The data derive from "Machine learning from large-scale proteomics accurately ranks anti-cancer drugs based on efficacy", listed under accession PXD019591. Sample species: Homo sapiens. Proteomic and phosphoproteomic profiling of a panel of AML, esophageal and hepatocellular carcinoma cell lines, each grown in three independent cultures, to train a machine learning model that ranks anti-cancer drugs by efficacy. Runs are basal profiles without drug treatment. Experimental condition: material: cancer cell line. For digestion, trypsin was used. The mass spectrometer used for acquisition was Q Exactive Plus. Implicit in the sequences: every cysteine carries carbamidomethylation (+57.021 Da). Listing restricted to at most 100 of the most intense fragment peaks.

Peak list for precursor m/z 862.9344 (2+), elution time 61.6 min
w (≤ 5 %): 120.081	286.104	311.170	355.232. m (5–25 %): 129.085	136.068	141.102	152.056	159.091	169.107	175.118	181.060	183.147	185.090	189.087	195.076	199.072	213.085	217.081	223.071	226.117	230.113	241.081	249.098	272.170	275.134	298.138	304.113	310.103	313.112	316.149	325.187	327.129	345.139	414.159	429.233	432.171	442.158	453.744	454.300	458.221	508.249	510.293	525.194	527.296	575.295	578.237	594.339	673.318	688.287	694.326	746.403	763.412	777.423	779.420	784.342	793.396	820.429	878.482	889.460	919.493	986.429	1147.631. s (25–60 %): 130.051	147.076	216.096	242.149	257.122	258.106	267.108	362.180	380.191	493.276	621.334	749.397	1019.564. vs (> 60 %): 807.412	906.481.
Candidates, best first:
- HEILQWVLQTDSQQ 0.99
Chemical formula: C76H117N21O25
Calculated mass: 1723.8529 Da
Bond coverage: 10 of 13
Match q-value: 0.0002
Source protein: Leucine-rich repeat-containing protein 59 (LRRC59, Q96AG4)
Taxon: Homo sapiens
Precursor neutral mass: 1723.854 Da
Interpreted peaks: 130.051 is y1-17; 147.076 is y1; 159.091 is immonium W; 189.087 is internal-TD-28; 199.072 is internal-TD-18; 216.096 is internal-SQ; 217.081 is internal-TD; 230.113 is internal-QT; 242.149 is internal-LQ; 249.098 is b2-18; 257.122 is y2-18; 258.106 is y2-17; 267.108 is b2; 275.134 is y2; 286.104 is internal-TDS-18; 304.113 is internal-TDS; 345.139 is y3-17; 355.232 is internal-ILQ; 362.180 is b3-18; 380.191 is b3; 432.171 is internal-QTDS; 453.744 is b7^2; 458.221 is internal-LQTD; 493.276 is b4; 527.296 is internal-LQWV; 578.237 is y5; 621.334 is b5; 688.287 is y6-18; 779.420 is a6; 807.412 is b6; 878.482 is a7; 889.460 is b7-17; 906.481 is b7; 1019.564 is b8; 1147.631 is b9